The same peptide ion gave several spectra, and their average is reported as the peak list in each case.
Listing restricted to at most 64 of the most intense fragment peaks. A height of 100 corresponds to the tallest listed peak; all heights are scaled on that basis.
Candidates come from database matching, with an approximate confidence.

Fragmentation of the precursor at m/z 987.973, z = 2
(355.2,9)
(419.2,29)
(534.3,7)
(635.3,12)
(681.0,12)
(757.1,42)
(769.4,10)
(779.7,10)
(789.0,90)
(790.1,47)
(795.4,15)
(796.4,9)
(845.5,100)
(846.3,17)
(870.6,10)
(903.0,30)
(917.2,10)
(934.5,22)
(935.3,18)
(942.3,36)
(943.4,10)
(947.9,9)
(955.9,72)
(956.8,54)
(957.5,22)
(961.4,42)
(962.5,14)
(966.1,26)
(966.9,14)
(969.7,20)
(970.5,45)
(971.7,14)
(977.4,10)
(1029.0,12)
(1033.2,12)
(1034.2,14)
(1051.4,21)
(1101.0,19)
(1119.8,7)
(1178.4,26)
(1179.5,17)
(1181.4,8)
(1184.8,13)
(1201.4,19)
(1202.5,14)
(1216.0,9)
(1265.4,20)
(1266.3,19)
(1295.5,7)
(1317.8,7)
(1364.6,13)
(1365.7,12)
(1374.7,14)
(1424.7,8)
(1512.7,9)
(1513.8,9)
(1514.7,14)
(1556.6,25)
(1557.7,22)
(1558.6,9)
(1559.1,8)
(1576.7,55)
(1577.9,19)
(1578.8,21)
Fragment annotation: 419.2 = y3+ +M(ox)PR; 534.3 = y4+ +D; 681.0 = y5+ +F; 795.4 = y6+ +N; 942.3 = y7+ +F; 1178.4 = y9+ +HV; 1265.4 = y10+ +S; 1364.6 = y11+ +V; 1576.7 = y13+ +PD; 789.0 = y13++; 845.5 = y14++ +I; 903.0 = y15++ +D; 934.5 = b9+; 1556.6 = b14+; 1424.7 = b13-NH3+; 796.4 = y6+ 13C; 943.4 = y7+ 13C; 1179.5 = y9+ 13C; 1266.3 = y10+ 13C; 1365.7 = y11+ 13C; 1557.7 = b14+ 13C
Possible identities:
  GIDIPDVSHVFNFDM(ox)PR - 99%
Matched intensity: 42%
Source protein: ATP-dependent RNA helicase SrmB (srmB, P21507)
Residues: 311-327
Organism: Escherichia coli
Order not shown by the fragments: G1-I2, P5-D6, M15-R17

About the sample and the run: The sample analysed here came from Escherichia coli. Fragmentation by CID. Fragment tolerance: 0.5 m/z.